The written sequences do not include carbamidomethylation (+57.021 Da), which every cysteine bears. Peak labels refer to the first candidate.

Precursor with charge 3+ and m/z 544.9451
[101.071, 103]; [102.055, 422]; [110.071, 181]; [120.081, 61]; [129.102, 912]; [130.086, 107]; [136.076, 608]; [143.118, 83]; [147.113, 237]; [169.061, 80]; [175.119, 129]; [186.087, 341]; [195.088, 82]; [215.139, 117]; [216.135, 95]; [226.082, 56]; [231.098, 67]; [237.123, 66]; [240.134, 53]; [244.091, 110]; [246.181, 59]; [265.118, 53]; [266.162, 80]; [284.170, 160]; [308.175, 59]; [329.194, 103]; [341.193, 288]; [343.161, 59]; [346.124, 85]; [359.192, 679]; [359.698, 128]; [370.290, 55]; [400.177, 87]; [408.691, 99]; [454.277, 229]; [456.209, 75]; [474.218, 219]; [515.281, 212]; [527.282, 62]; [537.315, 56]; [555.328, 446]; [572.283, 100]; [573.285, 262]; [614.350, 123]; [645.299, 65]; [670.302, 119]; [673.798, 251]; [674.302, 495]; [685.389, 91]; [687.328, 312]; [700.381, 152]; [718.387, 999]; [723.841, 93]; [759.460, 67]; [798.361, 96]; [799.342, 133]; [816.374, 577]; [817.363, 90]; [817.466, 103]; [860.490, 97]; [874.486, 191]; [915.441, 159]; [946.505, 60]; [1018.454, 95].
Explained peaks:
m/z 147.113: y1+ +K
m/z 284.170: y2+ +H
m/z 341.193: y3+ +G
m/z 454.277: y4+ +L
m/z 555.328: y5+ +T
m/z 718.387: y6+ +Y
m/z 359.698: y6++
m/z 817.466: y7+ +V
m/z 946.505: y8+ +E
m/z 359.192: b3+ +KTE
m/z 474.218: b4+ +D
m/z 573.285: b5+ +V
m/z 687.328: b6+ +N
m/z 816.374: b7+ +E
m/z 408.691: b7++
m/z 915.441: b8+ +V
m/z 129.102: y1-H2O+
m/z 130.086: y1-NH3+
m/z 266.162: y2-H2O+
m/z 537.315: y5-H2O+
m/z 700.381: y6-H2O+
m/z 456.209: b4-H2O+
m/z 670.302: b6-NH3+
m/z 798.361: b7-H2O+
m/z 799.342: b7-NH3+
m/z 400.177: b7-NH3++
m/z 195.088: int GH
m/z 215.139: int TL
m/z 226.082: int NE-H2O
m/z 231.098: int TE
m/z 237.123: int YT-CO
m/z 244.091: int NE
m/z 265.118: int YT
m/z 343.161: int VNE
m/z 346.124: int TED
m/z 102.055: E immonium
m/z 110.071: H immonium
m/z 136.076: Y immonium
First choice: KTEDVNEVYTLGHK
Conf.: 99%
Could also be: -
Modifications: none | Elemental formula: C71H113N19O25 | Theoretical neutral mass: 1631.8155 Da | Mass error: -1.2 ppm | Intensity explained: 73% | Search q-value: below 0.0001 | Protein's organism: Marchantia polymorpha | Observed mass: 1631.813 Da | Stretches of unproven order: K1-E3

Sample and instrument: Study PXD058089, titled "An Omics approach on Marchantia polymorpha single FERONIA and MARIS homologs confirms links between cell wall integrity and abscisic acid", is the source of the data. The biological material was derived from Marchantia polymorpha. Sample conditions: run type: fraction series; material: thallus with rhizoids; pooled conditions: Tak-1, Tak-2, Mpfer-1, Mpmri-1; extract: strong cation exchange fractionation; fraction: SCX fraction 8. Digested with trypsin. The fragmentation method was HCD, and the measurements were made on Q Exactive Plus.